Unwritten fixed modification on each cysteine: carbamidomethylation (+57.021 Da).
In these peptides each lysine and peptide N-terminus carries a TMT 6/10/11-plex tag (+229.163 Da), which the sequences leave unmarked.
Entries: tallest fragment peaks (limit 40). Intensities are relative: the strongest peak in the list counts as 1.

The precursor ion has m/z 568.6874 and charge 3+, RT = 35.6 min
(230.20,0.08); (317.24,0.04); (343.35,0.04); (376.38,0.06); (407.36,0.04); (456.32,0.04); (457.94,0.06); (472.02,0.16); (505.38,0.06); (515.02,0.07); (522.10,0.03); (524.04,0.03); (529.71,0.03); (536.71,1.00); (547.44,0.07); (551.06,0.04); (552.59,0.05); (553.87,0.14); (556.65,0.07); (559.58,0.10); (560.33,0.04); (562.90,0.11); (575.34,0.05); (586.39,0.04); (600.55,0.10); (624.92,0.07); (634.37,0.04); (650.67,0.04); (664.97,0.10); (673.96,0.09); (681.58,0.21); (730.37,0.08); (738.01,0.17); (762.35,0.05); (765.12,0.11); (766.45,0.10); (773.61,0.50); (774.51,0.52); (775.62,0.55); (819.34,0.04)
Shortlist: {"LLKEQEEK": 0.98}
Modifications: only the fixed ones | Formula: C68[13C]12H137N14[15N]3O22 | Error: -2.0 ppm | Matched intensity: 21% | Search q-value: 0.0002 | Protein match: RNA polymerase-associated protein CTR9 homolog (CTR9, Q6PD62) | Protein positions: 856-863 | Species: Homo sapiens | Observed mass: 1703.040 Da
What each peak is: 343.35 -> b1+, 376.38 -> y1+, 407.36 -> b3++, 456.32 -> b2+, 472.02 -> b4++, 505.38 -> y2+, 562.90 -> p-H2O+++, 600.55 -> b6++, 624.92 -> y6++, 634.37 -> y3+, 664.97 -> b7++, 681.58 -> y7++, 762.35 -> y4+

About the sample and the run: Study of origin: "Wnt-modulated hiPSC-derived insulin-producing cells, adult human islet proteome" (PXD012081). Material from Homo sapiens was analysed. Experimental condition: run type: fraction series; material: hiPSC-derived pancreatic endocrine cells and adult pancreatic islets (mixed in TMT pool); extract: basic pH reversed-phase peptide fraction. Cleavage enzyme: trypsin. MS2 spectra: CID, acquired on Orbitrap Fusion. Fragment masses are of low resolution, good to about 0.5 m/z.